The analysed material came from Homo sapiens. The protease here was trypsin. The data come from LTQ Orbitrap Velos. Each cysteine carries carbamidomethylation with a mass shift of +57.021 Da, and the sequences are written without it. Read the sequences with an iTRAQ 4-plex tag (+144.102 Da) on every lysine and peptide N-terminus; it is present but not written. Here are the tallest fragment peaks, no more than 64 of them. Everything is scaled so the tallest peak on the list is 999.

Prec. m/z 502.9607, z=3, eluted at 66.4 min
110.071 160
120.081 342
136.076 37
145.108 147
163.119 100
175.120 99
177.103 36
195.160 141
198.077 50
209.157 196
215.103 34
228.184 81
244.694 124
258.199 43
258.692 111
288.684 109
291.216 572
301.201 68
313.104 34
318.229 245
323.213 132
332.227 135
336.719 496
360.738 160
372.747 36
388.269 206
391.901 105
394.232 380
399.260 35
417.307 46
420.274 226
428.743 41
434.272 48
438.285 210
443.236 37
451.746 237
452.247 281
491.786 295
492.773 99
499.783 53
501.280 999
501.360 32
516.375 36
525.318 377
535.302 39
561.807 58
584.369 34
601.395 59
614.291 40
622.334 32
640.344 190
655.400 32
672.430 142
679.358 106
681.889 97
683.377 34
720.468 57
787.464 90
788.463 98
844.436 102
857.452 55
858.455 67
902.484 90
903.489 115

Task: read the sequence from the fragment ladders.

Converting the precursor at m/z 502.9607 (3+) to neutral mass gives 1505.860 Da.

y series read C-terminus first; origin at water plus a proton (19.018):
y1 291.216: +272.198 = K(+144.10)
y2 438.285: +147.069 = F
y3 525.318: +87.033 = S
y4 640.344: +115.026 = D
y6 844.436: +204.092 = a gap consistent with F + G
Interval from the last y ion to the full peptide (MH+): 662.43 = an unread stretch

b ions in order from the N-terminus, measured from a proton (1.007):
b1 417.307: +416.300 = K(+144.10) with the terminal +144.10
b2 516.375: +99.068 = V
b4 720.468: +204.093 = a gap consistent with F + G

Joining the ladders at b 516.375 and y 844.436: 147.06 = F
Joining the ladders at b 720.468 and y 844.436: 57.03 = G
Joining the ladders at b 720.468 and y 640.344: 147.06 = F

The matched peptide reads KVFGFDSFK and has a calculated mass of 1505.861 Da.

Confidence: 99%
Fragment assignments: imm F (120.081), tag ion (145.108), b1^2 (209.157), b2^2 (258.692), y1 (291.216), b3^2 (332.227), b4^2 (360.738), b1 (417.307), y2-H2O (420.274), b5^2 (434.272), y2 (438.285), b6^2 (491.786), b2 (516.375), y3 (525.318), b7^2 (535.302), y4-H2O (622.334), y4 (640.344), b4 (720.468), y6 (844.436)